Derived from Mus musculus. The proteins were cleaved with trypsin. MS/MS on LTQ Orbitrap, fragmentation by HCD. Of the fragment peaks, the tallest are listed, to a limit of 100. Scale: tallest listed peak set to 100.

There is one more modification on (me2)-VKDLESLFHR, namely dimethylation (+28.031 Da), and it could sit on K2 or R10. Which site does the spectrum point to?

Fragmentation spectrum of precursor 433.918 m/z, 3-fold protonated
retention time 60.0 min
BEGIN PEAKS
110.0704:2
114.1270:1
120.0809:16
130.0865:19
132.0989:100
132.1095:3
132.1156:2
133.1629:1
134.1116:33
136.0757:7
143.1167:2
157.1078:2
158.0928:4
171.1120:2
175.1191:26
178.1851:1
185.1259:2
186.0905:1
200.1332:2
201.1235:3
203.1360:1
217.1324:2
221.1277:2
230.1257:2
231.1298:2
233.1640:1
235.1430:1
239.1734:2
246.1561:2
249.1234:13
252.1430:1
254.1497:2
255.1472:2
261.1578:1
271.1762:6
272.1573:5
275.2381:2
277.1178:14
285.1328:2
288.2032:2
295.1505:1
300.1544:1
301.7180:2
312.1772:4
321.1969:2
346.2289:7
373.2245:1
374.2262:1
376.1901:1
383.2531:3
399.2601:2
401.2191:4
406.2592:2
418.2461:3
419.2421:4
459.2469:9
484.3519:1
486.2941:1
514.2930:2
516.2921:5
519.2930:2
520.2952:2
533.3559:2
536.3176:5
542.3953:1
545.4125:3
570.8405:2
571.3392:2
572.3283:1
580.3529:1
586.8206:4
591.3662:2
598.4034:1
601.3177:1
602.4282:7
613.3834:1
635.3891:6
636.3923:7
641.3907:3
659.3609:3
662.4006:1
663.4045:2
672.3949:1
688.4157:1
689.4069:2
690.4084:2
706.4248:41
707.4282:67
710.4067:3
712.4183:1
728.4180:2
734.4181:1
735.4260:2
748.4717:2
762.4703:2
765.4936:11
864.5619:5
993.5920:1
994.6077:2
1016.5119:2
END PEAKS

K2 is the site: (me2)-VK(me2)DLESLFHR. For y(1) at 175.1191, y(2) at 312.1772 and y(3) at 459.2469, K2 gives a match and placement on R10 gives none.

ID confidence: probable, 90%
Fragment matches: 175.1191: y(1) | 120.0809: immonium F | 459.2469: y(3) | 586.8206: y(9)++ | 158.0928: y(1)-NH3 | 312.1772: y(2) | 710.4067: b(6)-H2O | 659.3609: y(5) | 641.3907: b(5) | 200.1332: b(3)++ | 399.2601: b(3) | 230.1257: y(3)++ | 728.4180: b(6) | 110.0704: immonium H | 1016.5119: y(8) | 321.1969: b(5)++ | 157.1078: y(1)-H2O | 295.1505: y(2)-NH3 | 572.3283: y(4)